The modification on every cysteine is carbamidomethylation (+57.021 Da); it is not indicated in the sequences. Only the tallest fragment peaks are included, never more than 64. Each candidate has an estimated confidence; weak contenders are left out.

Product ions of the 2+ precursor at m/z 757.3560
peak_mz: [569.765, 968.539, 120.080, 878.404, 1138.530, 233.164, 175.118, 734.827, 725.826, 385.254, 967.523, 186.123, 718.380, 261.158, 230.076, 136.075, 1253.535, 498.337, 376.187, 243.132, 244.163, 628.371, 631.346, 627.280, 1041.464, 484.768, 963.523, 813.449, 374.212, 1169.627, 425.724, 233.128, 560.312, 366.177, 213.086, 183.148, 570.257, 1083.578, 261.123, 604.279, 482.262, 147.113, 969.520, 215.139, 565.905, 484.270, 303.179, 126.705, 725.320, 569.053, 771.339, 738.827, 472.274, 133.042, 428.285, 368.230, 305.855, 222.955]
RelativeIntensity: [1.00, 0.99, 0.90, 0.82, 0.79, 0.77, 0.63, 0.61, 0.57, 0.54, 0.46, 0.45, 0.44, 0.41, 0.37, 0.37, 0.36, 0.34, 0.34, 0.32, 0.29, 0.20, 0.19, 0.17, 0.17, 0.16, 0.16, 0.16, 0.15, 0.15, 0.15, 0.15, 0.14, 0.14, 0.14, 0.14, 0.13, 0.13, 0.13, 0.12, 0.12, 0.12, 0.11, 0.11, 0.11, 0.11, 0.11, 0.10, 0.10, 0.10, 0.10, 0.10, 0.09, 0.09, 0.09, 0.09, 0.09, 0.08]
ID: FLDPYCSASVAGAR [99%]
Molecular formula: C66H100N18O21S; Precursor mass error: -3.7 ppm; Intensity explained: 50%; Backbone bonds with an ion: 10 of 13; Source protein: Rhophilin-2 (RHPN2, Q8IUC4); Taxon: Homo sapiens; Observed mass: 1512.697 Da
Annotation: 175.118 [y1], 303.179 [y3], 374.212 [y4], 560.312 [y6], 631.346 [y7], 718.380 [y8], 878.404 [y9], 1041.464 [y10], 1138.530 [y11], 569.765 [y11^2+], 1253.535 [y12], 627.280 [y12^2+], 261.158 [b2], 376.187 [b3], 233.164 [a2], 213.086 [int. DP], 233.128 [int. PY-CO], 261.123 [int. PY], 120.080 [imm F], 133.042 [imm C(cam)], 136.075 [imm Y]

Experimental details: Source species: Homo sapiens. The sample: material: colorectal tissue, microdissected cells (FFPE); clinical group: cancer. Fragmentation = HCD.